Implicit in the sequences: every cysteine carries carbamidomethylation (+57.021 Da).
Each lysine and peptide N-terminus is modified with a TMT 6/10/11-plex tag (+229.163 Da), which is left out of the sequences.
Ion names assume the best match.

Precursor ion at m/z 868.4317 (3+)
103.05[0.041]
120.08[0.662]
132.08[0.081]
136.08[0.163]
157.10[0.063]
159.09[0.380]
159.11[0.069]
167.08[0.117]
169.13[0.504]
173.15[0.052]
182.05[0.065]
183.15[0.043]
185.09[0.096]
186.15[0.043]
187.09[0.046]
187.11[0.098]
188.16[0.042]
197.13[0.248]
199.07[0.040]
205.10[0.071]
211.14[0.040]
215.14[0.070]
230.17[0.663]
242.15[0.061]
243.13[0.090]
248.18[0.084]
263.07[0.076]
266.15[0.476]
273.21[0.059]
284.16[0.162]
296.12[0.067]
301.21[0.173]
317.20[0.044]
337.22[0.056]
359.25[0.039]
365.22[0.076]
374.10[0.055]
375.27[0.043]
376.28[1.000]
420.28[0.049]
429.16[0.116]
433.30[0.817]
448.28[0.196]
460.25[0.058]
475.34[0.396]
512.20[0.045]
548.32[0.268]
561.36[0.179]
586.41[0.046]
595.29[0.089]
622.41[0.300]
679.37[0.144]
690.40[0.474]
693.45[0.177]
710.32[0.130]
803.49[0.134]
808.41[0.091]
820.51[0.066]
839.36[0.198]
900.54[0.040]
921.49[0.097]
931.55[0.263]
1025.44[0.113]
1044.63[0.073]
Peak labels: immonium F 120.08, immonium Y 136.08, immonium W 159.09, int. VS-CO 159.11, int. PV-CO 169.13, int. VS 187.11, int. PV 197.13, int. FG 205.10, int. LE-CO 215.14, intact tag 230.17, int. LE 243.13, y3-NH3++ 266.15, int. PVS 284.16, b1 317.20, y1-NH3 359.25, y1 376.28, y2 433.30, y3 548.32, b3 595.29, y4 679.37, b4 710.32, y5 808.41, b5 839.36, y6 921.49, b6 1025.44
Potential peptides:
1. SYDDEWFGAPVSVLEMDGK - 99%
Mods: only the fixed ones
Elemental formula: C112[13C]8H177N23[15N]2O37S
Calculated monoisotopic mass: 2602.2667 Da
Backbone bonds with an ion: 11 of 18
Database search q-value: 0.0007
Precursor neutral mass: 2602.273 Da
Probable second peptide in the scan: AFLELQLPSEDM[+15.9949]YQAFVK (3+, m/z 868.47): b2 448.28, y2 475.34, b3 561.36, y3 622.41, b4 690.40, y4 693.45, b5 803.49, b6 931.55, b7 1044.63

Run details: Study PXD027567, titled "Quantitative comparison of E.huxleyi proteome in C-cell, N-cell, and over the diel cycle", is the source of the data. Species: Emiliania huxleyi. enzyme=trypsin. Fragmentation by HCD; spectra measured on Q Exactive HF.